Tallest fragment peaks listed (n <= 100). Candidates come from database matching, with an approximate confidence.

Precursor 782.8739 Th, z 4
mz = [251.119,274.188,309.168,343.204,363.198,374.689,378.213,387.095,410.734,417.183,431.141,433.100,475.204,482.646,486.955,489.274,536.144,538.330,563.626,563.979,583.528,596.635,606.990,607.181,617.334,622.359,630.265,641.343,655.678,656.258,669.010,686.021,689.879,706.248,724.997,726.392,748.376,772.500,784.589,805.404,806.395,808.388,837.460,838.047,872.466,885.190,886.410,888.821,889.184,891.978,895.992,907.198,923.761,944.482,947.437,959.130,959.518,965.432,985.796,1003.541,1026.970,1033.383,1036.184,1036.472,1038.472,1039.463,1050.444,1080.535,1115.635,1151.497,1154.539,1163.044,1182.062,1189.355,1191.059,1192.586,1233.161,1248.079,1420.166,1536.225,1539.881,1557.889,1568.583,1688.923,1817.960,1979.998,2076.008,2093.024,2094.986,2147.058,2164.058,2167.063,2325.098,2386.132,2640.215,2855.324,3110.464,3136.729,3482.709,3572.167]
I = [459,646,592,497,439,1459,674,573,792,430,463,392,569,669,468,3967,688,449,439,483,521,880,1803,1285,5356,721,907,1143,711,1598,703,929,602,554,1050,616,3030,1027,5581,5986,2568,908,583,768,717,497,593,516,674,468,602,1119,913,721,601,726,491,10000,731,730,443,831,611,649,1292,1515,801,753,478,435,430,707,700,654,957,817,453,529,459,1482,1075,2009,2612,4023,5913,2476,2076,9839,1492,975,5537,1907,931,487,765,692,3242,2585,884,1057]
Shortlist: {"QQVREITFLKNTVMEC(cam)DAC(cam)GMQQSVR": "99%"}
Mods: carbamidomethylation on C16 and carbamidomethylation on C19
Elemental formula: C128H214N40O43S4
Precursor mass error: -0.2 ppm
Matched intensity: 52%
Backbone bonds with an ion: 14 of 25
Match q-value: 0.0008
From protein: Cartilage oligomeric matrix protein (COMP, P49747)
Residues: 54-79
Order not fixed by the main ion series: Q1-E5, I6-L9, N11-V13, Q23-S24, V25-R26
Fragment matches: 274.188 is y2+, 309.168 is y5++, 343.204 is y3-H2O+, 374.689 is y6++, 489.274 is y4+, 617.334 is y5+, 622.359 is b10++, 641.343 is b5+, 656.258 is y11++, 748.376 is y6+, 805.404 is y7+, 837.460 is b7-H2O+, 838.047 is b21+++, 947.437 is y8-H2O+, 965.432 is y8+, 1036.472 is y9+, 1115.635 is b9+, 1151.497 is y10+, 1182.062 is b20-H2O++, 1191.059 is b20++, 1248.079 is b21-NH3++, 1539.881 is b13-H2O+, 1557.889 is b13+, 1688.923 is b14+, 1817.960 is b15+, 2076.008 is b17-NH3+, 2093.024 is b17+, 2147.058 is b18-NH3+, 2164.058 is b18+, 2640.215 is b22+, 2855.324 is b24+

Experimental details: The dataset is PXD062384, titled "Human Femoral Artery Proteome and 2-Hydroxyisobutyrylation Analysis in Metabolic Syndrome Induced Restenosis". Material from Homo sapiens was analysed. Tissue ground in liquid nitrogen, lysed in Triton X-100 buffer with protease inhibitors, acetone precipitated, trypsin digested, reduced and alkylated, desalted on Strata X SPE; Khib peptide enrichment for the modification analysis; timsTOF Pro LC-MS/MS. Peptides were produced with trypsin as the protease. The mass spectrometer used for acquisition was timsTOF Pro. The software merged each recognised isotope cluster into one peak at charge 1.